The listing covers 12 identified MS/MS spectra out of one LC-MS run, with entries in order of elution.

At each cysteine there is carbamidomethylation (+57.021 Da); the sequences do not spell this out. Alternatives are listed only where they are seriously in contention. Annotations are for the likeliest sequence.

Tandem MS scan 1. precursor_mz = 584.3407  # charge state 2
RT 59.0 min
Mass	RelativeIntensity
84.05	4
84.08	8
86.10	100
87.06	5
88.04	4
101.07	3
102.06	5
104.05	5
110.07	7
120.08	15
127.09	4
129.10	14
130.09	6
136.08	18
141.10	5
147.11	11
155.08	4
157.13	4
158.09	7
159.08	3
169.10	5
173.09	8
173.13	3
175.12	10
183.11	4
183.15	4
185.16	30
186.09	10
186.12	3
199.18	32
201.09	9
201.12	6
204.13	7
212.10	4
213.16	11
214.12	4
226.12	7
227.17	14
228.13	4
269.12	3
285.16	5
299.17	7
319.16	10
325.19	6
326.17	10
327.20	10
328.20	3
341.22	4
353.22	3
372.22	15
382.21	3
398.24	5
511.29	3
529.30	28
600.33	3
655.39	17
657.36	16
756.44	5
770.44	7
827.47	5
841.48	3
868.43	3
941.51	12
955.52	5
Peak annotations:
| m/z | ion |
|---|---|
| 147.11 | y1 +K |
| 204.13 | y2 +G |
| 319.16 | y3 +D |
| 529.30 | y5 +PI |
| 600.33 | y6 +A |
| 657.36 | y7 +G |
| 770.44 | y8 +L |
| 841.48 | y9 +A |
| 955.52 | y10 +N |
| 213.16 | b2 +IV |
| 327.20 | b3 +N |
| 398.24 | b4 +A |
| 129.10 | y1-H2O |
| 130.09 | y1-NH3 |
| 186.12 | y2-H2O |
| 511.29 | y5-H2O |
| 185.16 | a2 |
| 141.10 | int AP-CO |
| 158.09 | int NA-CO |
| 169.10 | int AP |
| 186.09 | int NA |
| 214.12 | int VN |
| 226.12 | int GAP |
| 285.16 | int VNA |
| 299.17 | int NAL |
| 326.17 | int PID |
| 84.08 | imm(K-NH3) |
| 86.10 | imm(L/I) |
| 87.06 | imm(N) |
| 88.04 | imm(D) |
Putative peptide: IVNALGAPIDGK
Confidence: very high
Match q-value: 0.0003

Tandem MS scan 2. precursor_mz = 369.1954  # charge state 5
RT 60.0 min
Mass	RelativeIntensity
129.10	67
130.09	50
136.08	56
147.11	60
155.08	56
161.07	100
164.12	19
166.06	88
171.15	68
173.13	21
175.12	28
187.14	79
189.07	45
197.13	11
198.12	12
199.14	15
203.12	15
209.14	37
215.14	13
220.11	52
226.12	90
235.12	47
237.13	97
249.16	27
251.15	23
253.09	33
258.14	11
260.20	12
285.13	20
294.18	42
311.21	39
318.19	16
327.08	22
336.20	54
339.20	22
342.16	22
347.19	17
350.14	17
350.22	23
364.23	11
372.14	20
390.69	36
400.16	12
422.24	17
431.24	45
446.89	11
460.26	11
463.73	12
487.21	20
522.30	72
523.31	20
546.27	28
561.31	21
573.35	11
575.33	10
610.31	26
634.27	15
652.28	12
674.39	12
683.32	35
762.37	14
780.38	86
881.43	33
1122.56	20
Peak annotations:
| m/z | ion |
|---|---|
| 147.11 | y1 +K |
| 294.18 | y2 +F |
| 431.24 | y3 +H |
| 546.27 | y4 +D |
| 683.32 | y5 +H |
| 342.16 | y5 2+ |
| 780.38 | y6 +P |
| 390.69 | y6 2+ |
| 881.43 | y7 +T |
| 1122.56 | y10 +GAI |
| 610.31 | y11 2+ +P |
| 189.07 | b2 +GM |
| 129.10 | y1-H2O |
| 130.09 | y1-NH3 |
| 762.37 | y6-H2O |
| 161.07 | a2 |
| 226.12 | int PGA |
| 336.20 | int VVH |
| 339.20 | int PGAI |
| 350.14 | int PHD |
| 400.16 | int DHF |
| 487.21 | int PHDH |
| 634.27 | int PHDHF |
Putative peptide: GMVVVHPGAITPHDHFK
Confidence: very high
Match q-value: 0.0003

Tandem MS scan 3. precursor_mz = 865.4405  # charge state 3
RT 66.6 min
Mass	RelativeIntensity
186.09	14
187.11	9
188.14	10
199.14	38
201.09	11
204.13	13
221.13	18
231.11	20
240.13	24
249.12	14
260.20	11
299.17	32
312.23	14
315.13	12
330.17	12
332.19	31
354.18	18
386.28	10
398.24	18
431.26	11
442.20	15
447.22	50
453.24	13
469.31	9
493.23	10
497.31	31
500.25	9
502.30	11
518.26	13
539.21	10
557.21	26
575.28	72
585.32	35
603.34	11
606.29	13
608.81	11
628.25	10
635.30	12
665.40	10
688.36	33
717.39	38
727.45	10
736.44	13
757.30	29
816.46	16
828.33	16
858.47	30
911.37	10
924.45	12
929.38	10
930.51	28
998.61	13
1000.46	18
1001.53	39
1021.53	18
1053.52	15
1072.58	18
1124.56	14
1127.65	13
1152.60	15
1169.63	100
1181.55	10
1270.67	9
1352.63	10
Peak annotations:
| m/z | ion |
|---|---|
| 431.26 | y4 |
| 502.30 | y5 +A |
| 603.34 | y6 +T |
| 717.39 | y7 +N |
| 816.46 | y8 +V |
| 1001.53 | y10 +AN |
| 1072.58 | y11 +A |
| 1169.63 | y12 +P |
| 585.32 | y12 2+ |
| 1270.67 | y13 +T |
| 199.14 | b2 +VV |
| 312.23 | b3 +L |
| 497.31 | b5 +GQ |
| 665.40 | b7 +PA |
| 736.44 | b8 +A |
| 1053.52 | b11 +SDD |
| 1124.56 | b12 +A |
| 1152.60 | y12-NH3 |
| 469.31 | a5 |
| 240.13 | int PAA |
| 299.17 | int LGQ |
| 354.18 | int GQPA |
| 398.24 | int VLGQ |
| 442.20 | int PAASD |
| 453.24 | int PAANV |
Putative peptide: VVLGQPAASDDAEATPAANVNTANAVK
Confidence: very high
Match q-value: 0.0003

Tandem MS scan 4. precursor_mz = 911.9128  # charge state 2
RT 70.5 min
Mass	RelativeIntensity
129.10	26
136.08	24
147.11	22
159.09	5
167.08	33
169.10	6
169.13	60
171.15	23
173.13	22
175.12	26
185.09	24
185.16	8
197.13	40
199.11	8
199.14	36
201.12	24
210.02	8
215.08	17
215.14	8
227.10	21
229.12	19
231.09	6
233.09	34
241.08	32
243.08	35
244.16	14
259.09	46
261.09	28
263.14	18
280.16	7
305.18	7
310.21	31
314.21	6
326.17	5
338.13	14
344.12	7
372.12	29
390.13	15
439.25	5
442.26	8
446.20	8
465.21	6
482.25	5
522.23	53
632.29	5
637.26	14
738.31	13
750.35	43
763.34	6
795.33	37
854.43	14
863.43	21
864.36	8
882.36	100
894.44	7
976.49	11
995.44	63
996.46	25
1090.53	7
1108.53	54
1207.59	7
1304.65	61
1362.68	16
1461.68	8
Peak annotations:
| m/z | ion |
|---|---|
| 147.11 | y1 +K |
| 305.18 | y3 +GT |
| 465.21 | y4 +C |
| 522.23 | y5 +G |
| 637.26 | y6 +D |
| 738.31 | y7 +T |
| 795.33 | y8 +G |
| 882.36 | y9 +S |
| 995.44 | y10 +L |
| 1108.53 | y11 +L |
| 1207.59 | y12 +V |
| 1304.65 | y13 +P |
| 261.09 | b2 +EM |
| 390.13 | b3 +E |
| 129.10 | y1-H2O |
| 864.36 | y9-H2O |
| 1090.53 | y11-H2O |
| 243.08 | b2-H2O |
| 372.12 | b3-H2O |
| 233.09 | a2 |
| 169.13 | int PV-CO |
| 173.13 | int LS-CO |
| 197.13 | int PV |
| 199.11 | int EP-CO |
| 201.12 | int LS |
| 227.10 | int EP |
| 241.08 | int EE-H2O |
| 259.09 | int EE |
| 310.21 | int PVL |
| 314.21 | int LLS |
| 326.17 | int EPV |
| 439.25 | int EPVL |
Putative peptide: EMEEPVLLSGTDGCGTK
Confidence: very high
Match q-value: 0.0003

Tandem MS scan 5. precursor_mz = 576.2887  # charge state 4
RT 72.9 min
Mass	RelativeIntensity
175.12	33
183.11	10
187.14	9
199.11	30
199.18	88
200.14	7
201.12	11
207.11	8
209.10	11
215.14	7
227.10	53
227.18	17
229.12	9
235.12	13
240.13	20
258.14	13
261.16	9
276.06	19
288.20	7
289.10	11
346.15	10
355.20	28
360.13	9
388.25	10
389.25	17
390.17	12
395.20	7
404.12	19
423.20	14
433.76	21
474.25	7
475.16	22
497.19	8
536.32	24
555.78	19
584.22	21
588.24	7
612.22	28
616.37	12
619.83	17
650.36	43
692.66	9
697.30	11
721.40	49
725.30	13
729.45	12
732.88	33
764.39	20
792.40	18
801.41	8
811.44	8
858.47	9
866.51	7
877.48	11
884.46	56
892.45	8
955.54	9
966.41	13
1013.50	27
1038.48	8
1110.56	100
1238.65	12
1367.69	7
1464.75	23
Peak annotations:
| m/z | ion |
|---|---|
| 175.12 | y1 +R |
| 288.20 | y2 +I |
| 389.25 | y3 +T |
| 536.32 | y4 +F |
| 650.36 | y5 +N |
| 721.40 | y6 +A |
| 884.46 | y7 +Y |
| 1013.50 | y8 +E |
| 1110.56 | y9 +P |
| 555.78 | y9 2+ |
| 1238.65 | y10 +K |
| 619.83 | y10 2+ |
| 1367.69 | y11 +E |
| 1464.75 | y12 +P |
| 732.88 | y12 2+ |
| 801.41 | y13 2+ +H |
| 1038.48 | y17 2+ |
| 692.66 | y17 3+ |
| 227.18 | b2 +LL |
| 792.40 | y13-H2O 2+ |
| 199.18 | a2 |
| 187.14 | int TI-CO |
| 199.11 | int PE-CO |
| 201.12 | int LD-CO |
| 209.10 | int AH |
| 215.14 | int TI |
| 227.10 | int PE |
| 229.12 | int LD |
| 235.12 | int HP |
| 240.13 | int EK-H2O |
| 258.14 | int EK |
| 276.06 | int DC |
| 289.10 | int CQ |
| 355.20 | int PEK |
| 360.13 | int CQA |
| 390.17 | int PEY |
| 404.12 | int DCQ |
| 475.16 | int DCQA |
| 497.19 | int CQAH |
Putative peptide: LLDCQAHPEKPEYANFTIR
Confidence: very high
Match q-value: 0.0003

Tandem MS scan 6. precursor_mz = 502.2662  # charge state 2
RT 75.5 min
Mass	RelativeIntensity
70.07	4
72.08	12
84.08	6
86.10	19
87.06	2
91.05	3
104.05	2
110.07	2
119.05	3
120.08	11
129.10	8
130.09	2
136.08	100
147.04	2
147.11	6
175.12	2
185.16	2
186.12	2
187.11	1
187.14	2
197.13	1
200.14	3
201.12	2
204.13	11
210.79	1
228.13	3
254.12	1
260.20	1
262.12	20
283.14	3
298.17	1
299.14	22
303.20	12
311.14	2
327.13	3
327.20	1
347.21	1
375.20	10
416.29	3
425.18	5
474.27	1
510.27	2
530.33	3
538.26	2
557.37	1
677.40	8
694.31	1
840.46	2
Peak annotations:
| m/z | ion |
|---|---|
| 147.11 | y1 +K |
| 204.13 | y2 +G |
| 303.20 | y3 +V |
| 416.29 | y4 +I |
| 530.33 | y5 +N |
| 677.40 | y6 +F |
| 840.46 | y7 +Y |
| 327.13 | b2 +YY |
| 129.10 | y1-H2O |
| 130.09 | y1-NH3 |
| 186.12 | y2-H2O |
| 187.11 | y2-NH3 |
| 299.14 | a2 |
| 200.14 | int NI-CO |
| 228.13 | int NI |
| 262.12 | int FN |
| 283.14 | int YF-CO |
| 311.14 | int YF |
| 327.20 | int NIV |
| 375.20 | int FNI |
| 425.18 | int YFN |
| 474.27 | int FNIV |
| 538.26 | int YFNI |
| 72.08 | imm(V) |
| 84.08 | imm(K-NH3) |
| 86.10 | imm(L/I) |
| 87.06 | imm(N) |
| 120.08 | imm(F) |
| 136.08 | imm(Y) |
Putative peptide: YYFNIVGK
Confidence: very high
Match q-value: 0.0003

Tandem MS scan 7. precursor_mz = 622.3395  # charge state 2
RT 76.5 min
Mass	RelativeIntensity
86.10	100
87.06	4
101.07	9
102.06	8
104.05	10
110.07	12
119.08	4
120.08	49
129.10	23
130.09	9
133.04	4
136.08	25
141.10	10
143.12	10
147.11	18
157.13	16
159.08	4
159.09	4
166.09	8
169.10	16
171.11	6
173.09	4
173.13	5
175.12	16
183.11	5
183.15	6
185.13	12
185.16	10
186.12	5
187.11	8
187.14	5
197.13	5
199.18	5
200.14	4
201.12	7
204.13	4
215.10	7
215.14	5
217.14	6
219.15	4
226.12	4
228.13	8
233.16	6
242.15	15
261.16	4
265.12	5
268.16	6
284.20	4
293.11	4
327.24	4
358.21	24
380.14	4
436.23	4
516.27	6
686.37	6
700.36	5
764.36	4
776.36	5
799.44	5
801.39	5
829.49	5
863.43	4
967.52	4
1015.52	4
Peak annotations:
| m/z | ion |
|---|---|
| 147.11 | y1 +K |
| 204.13 | y2 +G |
| 261.16 | y3 +G |
| 358.21 | y4 +P |
| 516.27 | y6 +SA |
| 776.36 | y8 +ME |
| 185.13 | b2 +AL |
| 242.15 | b3 +G |
| 129.10 | y1-H2O |
| 130.09 | y1-NH3 |
| 186.12 | y2-H2O |
| 187.11 | y2-NH3 |
| 157.13 | a2 |
| 226.12 | int APG |
| 284.20 | int LGL |
| 86.10 | imm(L/I) |
| 102.06 | imm(E) |
| 104.05 | imm(M) |
Putative peptide: ALGLLMESAPGGK
Confidence: very high
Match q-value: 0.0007

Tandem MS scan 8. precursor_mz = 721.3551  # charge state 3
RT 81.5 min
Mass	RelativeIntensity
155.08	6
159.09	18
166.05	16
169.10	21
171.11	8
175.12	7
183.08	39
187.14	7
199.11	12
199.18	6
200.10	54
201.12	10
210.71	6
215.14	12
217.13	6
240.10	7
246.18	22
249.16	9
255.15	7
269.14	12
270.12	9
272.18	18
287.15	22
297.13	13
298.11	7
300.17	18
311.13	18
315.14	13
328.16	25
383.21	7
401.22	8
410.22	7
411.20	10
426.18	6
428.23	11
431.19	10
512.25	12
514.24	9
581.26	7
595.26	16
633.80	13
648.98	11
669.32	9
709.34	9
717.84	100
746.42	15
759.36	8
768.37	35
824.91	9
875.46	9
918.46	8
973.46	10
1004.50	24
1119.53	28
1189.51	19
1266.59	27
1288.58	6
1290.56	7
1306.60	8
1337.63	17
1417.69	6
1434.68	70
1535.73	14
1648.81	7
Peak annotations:
| m/z | ion |
|---|---|
| 246.18 | y2 +VK |
| 746.42 | y6 |
| 875.46 | y7 +E |
| 1004.50 | y8 +E |
| 1119.53 | y9 +D |
| 1266.59 | y10 +F |
| 633.80 | y10 2+ |
| 1337.63 | y11 +A |
| 669.32 | y11 2+ |
| 1434.68 | y12 +P |
| 717.84 | y12 2+ |
| 1535.73 | y13 +T |
| 768.37 | y13 2+ |
| 1648.81 | y14 +L |
| 824.91 | y14 2+ |
| 200.10 | b2 +AQ |
| 328.16 | b3 +Q |
| 514.24 | b4 +W |
| 709.34 | y12-NH3 2+ |
| 759.36 | y13-H2O 2+ |
| 973.46 | y16-NH3 2+ |
| 183.08 | b2-NH3 |
| 311.13 | b3-NH3 |
| 300.17 | a3 |
| 169.10 | int PA |
| 171.11 | int TP-CO |
| 187.14 | int LT-CO |
| 199.11 | int TP |
| 215.14 | int LT |
| 287.15 | int QW-CO |
| 315.14 | int QW |
| 383.21 | int WLT-H2O |
| 401.22 | int WLT |
| 428.23 | int QWL |
| 431.19 | int PAFD |
| 159.09 | imm(W) |
Putative peptide: AQQWLTPAFDEETRNEVK
Confidence: very high
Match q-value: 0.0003

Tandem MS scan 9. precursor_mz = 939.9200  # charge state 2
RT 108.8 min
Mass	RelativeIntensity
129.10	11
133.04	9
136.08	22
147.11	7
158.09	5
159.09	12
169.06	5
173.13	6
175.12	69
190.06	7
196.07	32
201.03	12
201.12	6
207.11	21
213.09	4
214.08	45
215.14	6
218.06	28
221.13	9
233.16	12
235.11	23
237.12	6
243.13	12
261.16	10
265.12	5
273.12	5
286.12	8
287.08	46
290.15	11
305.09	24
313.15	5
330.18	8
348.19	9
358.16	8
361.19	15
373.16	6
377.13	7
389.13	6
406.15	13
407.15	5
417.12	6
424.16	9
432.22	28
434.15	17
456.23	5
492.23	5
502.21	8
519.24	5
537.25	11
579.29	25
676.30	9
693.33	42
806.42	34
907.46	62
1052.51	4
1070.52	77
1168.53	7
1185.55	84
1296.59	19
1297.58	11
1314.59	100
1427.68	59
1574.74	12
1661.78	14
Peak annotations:
| m/z | ion |
|---|---|
| 175.12 | y1 +R |
| 290.15 | y2 +D |
| 432.22 | y4 +AA |
| 579.29 | y5 +F |
| 693.33 | y6 +N |
| 806.42 | y7 +L |
| 907.46 | y8 +T |
| 1070.52 | y9 +Y |
| 1185.55 | y10 +D |
| 1314.59 | y11 +E |
| 1427.68 | y12 +L |
| 1574.74 | y13 +F |
| 1661.78 | y14 +S |
| 218.06 | b2 +GC |
| 305.09 | b3 +S |
| 158.09 | y1-NH3 |
| 273.12 | y2-NH3 |
| 676.30 | y6-NH3 |
| 1052.51 | y9-H2O |
| 1168.53 | y10-NH3 |
| 1296.59 | y11-H2O |
| 1297.58 | y11-NH3 |
| 287.08 | b3-H2O |
| 434.15 | b4-H2O |
| 190.06 | a2 |
| 207.11 | int SF-CO |
| 215.14 | int TL |
| 233.16 | int FL-CO |
| 235.11 | int SF |
| 237.12 | int YT-CO |
| 243.13 | int LE |
| 261.16 | int FL |
| 265.12 | int YT |
| 330.18 | int SFL-H2O |
| 348.19 | int SFL |
| 358.16 | int LED |
| 133.04 | imm(C(cam)) |
| 136.08 | imm(Y) |
Putative peptide: GCSFLEDYTLNFAADR
Confidence: very high
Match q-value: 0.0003

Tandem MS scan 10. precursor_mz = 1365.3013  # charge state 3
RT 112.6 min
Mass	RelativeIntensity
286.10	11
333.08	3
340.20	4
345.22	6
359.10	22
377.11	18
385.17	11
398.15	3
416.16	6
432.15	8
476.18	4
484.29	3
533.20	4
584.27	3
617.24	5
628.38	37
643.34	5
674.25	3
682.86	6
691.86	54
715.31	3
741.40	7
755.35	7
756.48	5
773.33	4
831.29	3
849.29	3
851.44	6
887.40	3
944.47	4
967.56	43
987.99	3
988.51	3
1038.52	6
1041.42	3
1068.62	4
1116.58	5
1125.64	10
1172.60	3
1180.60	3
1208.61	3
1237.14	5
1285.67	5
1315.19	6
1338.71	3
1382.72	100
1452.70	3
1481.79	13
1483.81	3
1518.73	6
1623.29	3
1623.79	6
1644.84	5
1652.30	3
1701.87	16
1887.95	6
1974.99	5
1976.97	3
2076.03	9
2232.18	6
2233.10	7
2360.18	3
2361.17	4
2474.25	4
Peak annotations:
| m/z | ion |
|---|---|
| 345.22 | y3 +AVR |
| 628.38 | y6 +PSV |
| 756.48 | y7 +K |
| 967.56 | y9 +PN |
| 484.29 | y9 2+ |
| 1068.62 | y10 +T |
| 1125.64 | y11 +G |
| 1285.67 | y12 +C |
| 643.34 | y12 2+ |
| 1382.72 | y13 +P |
| 691.86 | y13 2+ |
| 1481.79 | y14 +V |
| 741.40 | y14 2+ |
| 1644.84 | y15 +Y |
| 1701.87 | y16 +G |
| 851.44 | y16 2+ |
| 1887.95 | y17 +W |
| 944.47 | y17 2+ |
| 1974.99 | y18 +S |
| 987.99 | y18 2+ |
| 2076.03 | y19 +T |
| 1038.52 | y19 2+ |
| 1116.58 | y21 2+ +GV |
| 2360.18 | y22 +Q |
| 1180.60 | y22 2+ |
| 1237.14 | y23 2+ +L |
| 1315.19 | y25 2+ +GV |
| 1452.70 | y27 2+ +CD |
| 1623.29 | y30 2+ +PLM |
| 377.11 | b3 +DTC |
| 476.18 | b4 +V |
| 533.20 | b5 +G |
| 849.29 | b9 |
| 682.86 | y13-H2O 2+ |
| 359.10 | b3-H2O |
| 831.29 | b9-H2O |
| 1041.42 | b11-H2O |
| 333.08 | int CDG |
| 340.20 | int PNK |
| 416.16 | int PCGT |
| 432.15 | int CVGD |
| 617.24 | int PLMCD |
| 1623.79 | y30 2+ iso1 |
| 2361.17 | y22 iso1 |
Putative peptide: DTCVGDSGGPLMCDGVLQGVTSWGYVPCGTPNKPSVAVR
Confidence: very high
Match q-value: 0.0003

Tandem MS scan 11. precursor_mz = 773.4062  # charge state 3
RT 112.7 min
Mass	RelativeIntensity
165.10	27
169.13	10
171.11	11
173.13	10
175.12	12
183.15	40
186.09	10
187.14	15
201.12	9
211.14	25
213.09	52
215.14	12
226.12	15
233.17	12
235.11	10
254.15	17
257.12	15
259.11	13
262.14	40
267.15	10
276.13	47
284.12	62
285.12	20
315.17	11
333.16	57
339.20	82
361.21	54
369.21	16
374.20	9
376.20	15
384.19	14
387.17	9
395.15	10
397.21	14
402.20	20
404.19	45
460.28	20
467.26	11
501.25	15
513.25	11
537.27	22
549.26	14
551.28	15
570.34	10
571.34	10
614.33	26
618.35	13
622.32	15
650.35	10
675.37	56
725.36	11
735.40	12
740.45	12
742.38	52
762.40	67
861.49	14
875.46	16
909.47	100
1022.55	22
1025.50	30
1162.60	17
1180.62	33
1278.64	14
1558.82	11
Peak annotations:
| m/z | ion |
|---|---|
| 262.14 | y2 +DK |
| 361.21 | y3 +V |
| 460.28 | y4 +V |
| 618.35 | y6 +SA |
| 675.37 | y7 +G |
| 762.40 | y8 +S |
| 909.47 | y9 +F |
| 1022.55 | y10 +I |
| 1180.62 | y12 +GT |
| 276.13 | b2 +FQ |
| 333.16 | b3 +G |
| 404.19 | b4 +A |
| 614.33 | b6 +PI |
| 742.38 | b7 +Q |
| 1025.50 | b10 +PDA |
| 1162.60 | y12-H2O |
| 1558.82 | y16-H2O |
| 259.11 | b2-NH3 |
| 387.17 | b4-NH3 |
| 725.36 | b7-NH3 |
| 1278.64 | b13-H2O |
| 376.20 | a4 |
| 171.11 | int IG |
| 183.15 | int PI-CO |
| 186.09 | int QG |
| 187.14 | int TI-CO |
| 211.14 | int PI |
| 213.09 | int PD |
| 215.14 | int TI |
| 226.12 | int QP |
| 235.11 | int FS |
| 257.12 | int QGA |
| 284.12 | int PDA |
| 339.20 | int PIQ |
| 397.21 | int PDAI |
| 551.28 | int PIQPD |
| 622.32 | int PIQPDA |
Putative peptide: FQGAPIQPDAIGTIFSGSAVVDK
Confidence: very high
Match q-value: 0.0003

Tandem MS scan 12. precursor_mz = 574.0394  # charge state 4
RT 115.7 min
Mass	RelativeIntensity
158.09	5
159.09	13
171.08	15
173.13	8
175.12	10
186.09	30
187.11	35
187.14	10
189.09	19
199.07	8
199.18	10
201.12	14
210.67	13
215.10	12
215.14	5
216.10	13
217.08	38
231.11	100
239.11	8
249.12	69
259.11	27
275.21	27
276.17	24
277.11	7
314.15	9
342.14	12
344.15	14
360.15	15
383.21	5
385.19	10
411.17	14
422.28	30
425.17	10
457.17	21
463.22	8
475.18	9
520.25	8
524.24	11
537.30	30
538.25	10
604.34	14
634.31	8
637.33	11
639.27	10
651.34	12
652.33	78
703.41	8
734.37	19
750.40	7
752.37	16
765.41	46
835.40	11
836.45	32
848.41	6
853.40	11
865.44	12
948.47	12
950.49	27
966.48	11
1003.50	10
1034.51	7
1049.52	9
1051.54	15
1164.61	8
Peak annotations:
| m/z | ion |
|---|---|
| 275.21 | y2 +KK |
| 422.28 | y3 +F |
| 537.30 | y4 +D |
| 652.33 | y5 +D |
| 765.41 | y6 +L |
| 383.21 | y6 2+ |
| 836.45 | y7 +A |
| 950.49 | y8 +N |
| 1051.54 | y9 +T |
| 1164.61 | y10 +L |
| 277.11 | b2 +EF |
| 634.31 | y5-H2O |
| 1034.51 | y9-NH3 |
| 259.11 | b2-H2O |
| 360.15 | b3-H2O |
| 475.18 | b4-H2O |
| 249.12 | a2 |
| 425.17 | int DAHT |
| 463.22 | int FTDV |
Putative peptide: EFTDVDAHTLLTNALDDFKK
Confidence: very high
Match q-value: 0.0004

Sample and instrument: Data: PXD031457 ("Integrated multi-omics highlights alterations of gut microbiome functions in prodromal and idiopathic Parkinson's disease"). Conditions of this sample: organism: human gut metagenome; material: feces. Digestion protease: trypsin. The instrument in this experiment was Q Exactive HF.